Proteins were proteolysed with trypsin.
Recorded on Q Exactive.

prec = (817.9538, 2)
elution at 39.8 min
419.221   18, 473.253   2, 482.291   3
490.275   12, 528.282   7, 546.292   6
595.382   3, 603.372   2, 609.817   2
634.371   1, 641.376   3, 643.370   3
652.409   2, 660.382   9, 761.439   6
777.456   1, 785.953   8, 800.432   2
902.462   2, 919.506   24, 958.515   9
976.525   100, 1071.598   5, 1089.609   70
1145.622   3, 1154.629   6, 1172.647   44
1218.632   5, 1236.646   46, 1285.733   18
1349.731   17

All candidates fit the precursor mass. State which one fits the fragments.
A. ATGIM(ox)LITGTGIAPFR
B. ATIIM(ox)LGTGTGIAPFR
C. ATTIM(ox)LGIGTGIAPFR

B fits best. How many b and y ions does each candidate match? 6 for A, 11 for B and 5 for C.

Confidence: high
Matched peaks:
y4-17: 473.253
y4: 490.275
b5-18: 528.282
b5: 546.292
b6-64: 595.382
y5: 603.372
y12-18^2+: 609.817
b6-18: 641.376
b7-64: 652.409
y6: 660.382
y7: 761.439
precursor-64^2+: 785.953
y8-18: 800.432
y9-17: 902.462
y9: 919.506
y10-18: 958.515
y10: 976.525
y11-18: 1071.598
y11: 1089.609
b12: 1145.622
y12-64: 1172.647
y12-18: 1218.632
y12: 1236.646
y13-64: 1285.733
y13: 1349.731